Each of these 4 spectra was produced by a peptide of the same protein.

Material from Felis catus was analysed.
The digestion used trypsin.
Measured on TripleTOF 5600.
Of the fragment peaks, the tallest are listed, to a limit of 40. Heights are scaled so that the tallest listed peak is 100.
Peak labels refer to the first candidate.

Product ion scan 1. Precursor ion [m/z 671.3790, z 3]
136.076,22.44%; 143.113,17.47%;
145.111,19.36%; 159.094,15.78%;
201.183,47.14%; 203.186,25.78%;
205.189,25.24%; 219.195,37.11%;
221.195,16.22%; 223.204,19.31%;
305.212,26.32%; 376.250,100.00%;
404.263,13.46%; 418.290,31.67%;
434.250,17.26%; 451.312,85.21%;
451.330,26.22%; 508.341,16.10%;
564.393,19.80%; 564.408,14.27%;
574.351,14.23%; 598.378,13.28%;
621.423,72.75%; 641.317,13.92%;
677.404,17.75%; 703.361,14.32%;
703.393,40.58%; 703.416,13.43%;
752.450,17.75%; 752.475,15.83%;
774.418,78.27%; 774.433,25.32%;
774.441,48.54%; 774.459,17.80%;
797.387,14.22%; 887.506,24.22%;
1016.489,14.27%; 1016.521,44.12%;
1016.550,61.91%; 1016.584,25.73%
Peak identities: 305.212 -> tag ion, 376.250 -> b(1), 451.312 -> y(1), 564.408 -> y(2), 574.351 -> b(3), 621.423 -> y(3), 641.317 -> internal PTEALE, 703.393 -> b(4), 752.475 -> y(4), 774.433 -> b(5), 887.506 -> b(6), 1016.550 -> b(7)
Matches:
1. [iTRAQ8plex]-APTEALEIMMGLK[iTRAQ8plex] | 99%

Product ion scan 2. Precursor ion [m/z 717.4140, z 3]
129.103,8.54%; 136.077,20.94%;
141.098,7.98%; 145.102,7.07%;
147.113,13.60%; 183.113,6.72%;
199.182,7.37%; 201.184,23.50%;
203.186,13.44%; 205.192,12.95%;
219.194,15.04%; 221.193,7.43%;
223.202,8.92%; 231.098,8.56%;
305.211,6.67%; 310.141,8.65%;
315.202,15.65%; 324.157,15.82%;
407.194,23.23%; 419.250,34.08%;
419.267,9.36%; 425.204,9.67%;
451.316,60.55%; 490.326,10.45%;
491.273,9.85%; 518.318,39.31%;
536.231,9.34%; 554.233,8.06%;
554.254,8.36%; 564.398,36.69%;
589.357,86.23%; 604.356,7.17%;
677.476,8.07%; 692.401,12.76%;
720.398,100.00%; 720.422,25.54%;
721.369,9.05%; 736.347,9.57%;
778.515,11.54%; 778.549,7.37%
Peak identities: 305.211 -> tag ion, 419.250 -> b(1), 425.204 -> internal PPET, 451.316 -> y(1), 490.326 -> a(2), 518.318 -> b(2), 564.398 -> y(2), 589.357 -> b(3), 677.476 -> y(3), 692.401 -> a(4), 720.398 -> b(4), 778.515 -> y(4)
Matches:
1. [iTRAQ8plex]-NVAMPPETEVTLIK[iTRAQ8plex] | 99%

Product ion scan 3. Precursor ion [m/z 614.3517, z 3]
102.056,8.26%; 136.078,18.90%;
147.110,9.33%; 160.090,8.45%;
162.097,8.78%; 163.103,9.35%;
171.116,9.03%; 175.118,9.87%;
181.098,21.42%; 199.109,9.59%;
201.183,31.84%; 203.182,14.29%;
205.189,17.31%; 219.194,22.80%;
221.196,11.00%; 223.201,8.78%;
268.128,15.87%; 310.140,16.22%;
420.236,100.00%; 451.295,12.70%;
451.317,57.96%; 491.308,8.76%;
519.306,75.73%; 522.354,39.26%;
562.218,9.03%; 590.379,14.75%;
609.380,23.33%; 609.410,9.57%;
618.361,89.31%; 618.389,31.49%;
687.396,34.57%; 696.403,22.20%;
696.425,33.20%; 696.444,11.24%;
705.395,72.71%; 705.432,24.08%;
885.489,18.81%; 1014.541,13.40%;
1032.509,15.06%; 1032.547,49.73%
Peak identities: 420.236 -> b(1), 451.317 -> y(1), 491.308 -> a(2), 519.306 -> b(2), 522.354 -> y(2), 590.379 -> a(3), 609.380 -> y(3), 687.396 -> b(4)-H2O, 696.425 -> y(4), 705.395 -> b(4), 885.489 -> b(6)-H2O, 1014.541 -> b(7)-H2O, 1032.547 -> b(7)
Matches:
1. [iTRAQ8plex]-DVVSPTEISSAK[iTRAQ8plex] | 99%

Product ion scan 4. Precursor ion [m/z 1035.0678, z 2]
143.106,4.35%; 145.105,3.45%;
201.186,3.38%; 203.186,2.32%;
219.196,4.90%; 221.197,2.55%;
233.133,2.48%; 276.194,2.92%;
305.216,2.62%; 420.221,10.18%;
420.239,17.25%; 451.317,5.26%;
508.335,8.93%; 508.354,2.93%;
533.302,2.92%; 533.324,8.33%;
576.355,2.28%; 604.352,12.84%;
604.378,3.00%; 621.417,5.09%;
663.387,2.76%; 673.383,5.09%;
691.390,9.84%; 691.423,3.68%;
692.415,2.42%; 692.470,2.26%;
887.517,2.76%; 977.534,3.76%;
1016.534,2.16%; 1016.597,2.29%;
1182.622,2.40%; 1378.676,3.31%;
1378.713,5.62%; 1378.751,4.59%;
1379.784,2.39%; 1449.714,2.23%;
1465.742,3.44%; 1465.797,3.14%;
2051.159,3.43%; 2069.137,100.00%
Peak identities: 420.239 -> b(1), 451.317 -> y(1), 508.335 -> y(2), 533.324 -> b(2), 576.355 -> a(3), 604.352 -> b(3), 621.417 -> y(3), 673.383 -> b(4)-H2O, 691.390 -> b(4), 692.470 -> y(4), 887.517 -> b(6), 1182.622 -> y(8), 1378.751 -> y(10), 1465.797 -> y(11), 2069.137 -> prec
Matches:
1. [iTRAQ8plex]-DLASPVETEMALGK[iTRAQ8plex] | 99%

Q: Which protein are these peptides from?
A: Microtubule-associated protein (MAP4, A0ABI8AQJ9).